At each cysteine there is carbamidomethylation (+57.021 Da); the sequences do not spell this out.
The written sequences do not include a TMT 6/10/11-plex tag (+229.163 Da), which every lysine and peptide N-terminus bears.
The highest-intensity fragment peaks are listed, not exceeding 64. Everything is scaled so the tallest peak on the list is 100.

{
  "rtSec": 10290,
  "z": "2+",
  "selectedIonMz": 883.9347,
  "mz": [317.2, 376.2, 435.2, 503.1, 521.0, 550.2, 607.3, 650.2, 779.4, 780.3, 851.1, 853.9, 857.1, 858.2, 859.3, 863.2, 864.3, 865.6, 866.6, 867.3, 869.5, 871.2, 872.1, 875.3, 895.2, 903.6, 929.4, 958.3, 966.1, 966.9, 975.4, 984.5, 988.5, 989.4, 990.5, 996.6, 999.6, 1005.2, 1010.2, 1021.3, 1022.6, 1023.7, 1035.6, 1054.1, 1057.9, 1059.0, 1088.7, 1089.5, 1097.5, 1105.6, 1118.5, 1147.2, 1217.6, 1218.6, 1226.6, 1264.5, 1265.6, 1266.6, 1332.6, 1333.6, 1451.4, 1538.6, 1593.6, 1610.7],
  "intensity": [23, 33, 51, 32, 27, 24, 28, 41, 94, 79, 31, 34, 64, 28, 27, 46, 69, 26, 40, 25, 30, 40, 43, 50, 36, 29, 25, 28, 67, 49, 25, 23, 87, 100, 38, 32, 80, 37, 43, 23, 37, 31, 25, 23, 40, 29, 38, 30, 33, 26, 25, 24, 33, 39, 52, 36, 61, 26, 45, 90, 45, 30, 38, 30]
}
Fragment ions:
mz,ion
435.2,y3
550.2,y4
988.5,y8
1264.5,y10
317.2,b1
503.1,b2
650.2,b3
779.4,b4
989.4,b6
1088.7,b7
1217.6,b8
1332.6,b9
875.3,parent-H2O++
990.5,b6 13C
1089.5,b7 13C
Candidate: SWFEPLVEDMQ(deam)R (confidence 0.95)
Mods: deamidation on Q11; Monoisotopic mass: 1765.8548 Da; Error: +0.0 ppm; Intensity explained: 28%; From protein: Apolipoprotein E (APOE, P02649); Residues: 281-292; Species: Homo sapiens; Observed mass: 1765.855 Da; Order taken from the database: P5-L6, M10-R12

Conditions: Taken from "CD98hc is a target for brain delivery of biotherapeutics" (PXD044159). Sample from Homo sapiens. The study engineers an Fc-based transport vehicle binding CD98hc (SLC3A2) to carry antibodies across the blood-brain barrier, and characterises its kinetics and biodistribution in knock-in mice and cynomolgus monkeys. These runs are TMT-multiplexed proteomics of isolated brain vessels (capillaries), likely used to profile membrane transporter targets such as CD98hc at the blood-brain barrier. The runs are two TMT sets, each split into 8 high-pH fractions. Digest: trypsin. These are CID spectra acquired on Orbitrap Fusion. Expect fragment mass errors of up to 0.5 m/z.